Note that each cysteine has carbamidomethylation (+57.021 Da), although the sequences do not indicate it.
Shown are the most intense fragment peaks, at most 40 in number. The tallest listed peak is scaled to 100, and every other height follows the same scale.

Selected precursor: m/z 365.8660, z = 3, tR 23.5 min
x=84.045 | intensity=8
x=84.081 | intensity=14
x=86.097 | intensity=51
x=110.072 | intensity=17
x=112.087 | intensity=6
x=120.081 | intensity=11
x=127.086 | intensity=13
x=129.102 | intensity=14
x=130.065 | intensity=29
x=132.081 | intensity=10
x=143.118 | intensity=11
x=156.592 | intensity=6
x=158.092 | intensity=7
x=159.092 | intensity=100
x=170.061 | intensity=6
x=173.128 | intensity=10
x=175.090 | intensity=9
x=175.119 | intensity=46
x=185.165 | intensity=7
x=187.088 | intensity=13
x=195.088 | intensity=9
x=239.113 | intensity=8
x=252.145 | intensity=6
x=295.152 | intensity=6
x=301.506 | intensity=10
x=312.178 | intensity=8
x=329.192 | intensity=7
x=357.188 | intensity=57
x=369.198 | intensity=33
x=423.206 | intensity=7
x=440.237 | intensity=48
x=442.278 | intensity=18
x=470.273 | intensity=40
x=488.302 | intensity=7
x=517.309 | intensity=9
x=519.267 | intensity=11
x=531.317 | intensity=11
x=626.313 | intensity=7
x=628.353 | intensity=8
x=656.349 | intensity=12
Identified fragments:
175.119 → y1 +R
312.178 → y2 +H
156.592 → y2++
369.198 → y3 +G
440.237 → y4 +A
626.313 → y5 +W
357.188 → b3 +RAE
470.273 → b4 +L
656.349 → b5 +W
158.092 → y1-NH3
295.152 → y2-NH3
423.206 → y4-NH3
329.192 → a3
442.278 → a4
628.353 → a5
195.088 → internal GH
84.045 → immonium E-H2O
86.097 → immonium L/I
110.072 → immonium H
112.087 → immonium R-NH3
159.092 → immonium W
Suggested sequence: RAELWAGHR (0.99)
Formula: C48H74N18O12
Error: +2.6 ppm
Bond coverage: 6 of 8
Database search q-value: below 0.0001
Neutral mass: 1094.576 Da

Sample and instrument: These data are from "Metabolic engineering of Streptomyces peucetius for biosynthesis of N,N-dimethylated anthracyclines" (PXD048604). Origin (species): Streptomyces peucetius subsp. caesius. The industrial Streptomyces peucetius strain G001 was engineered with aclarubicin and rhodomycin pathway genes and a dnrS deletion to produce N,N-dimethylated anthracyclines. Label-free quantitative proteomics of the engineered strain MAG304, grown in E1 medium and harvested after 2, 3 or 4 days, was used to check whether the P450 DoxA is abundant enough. The sample was digested using trypsin. Acquisition details: instrument Q Exactive HF, fragmentation HCD.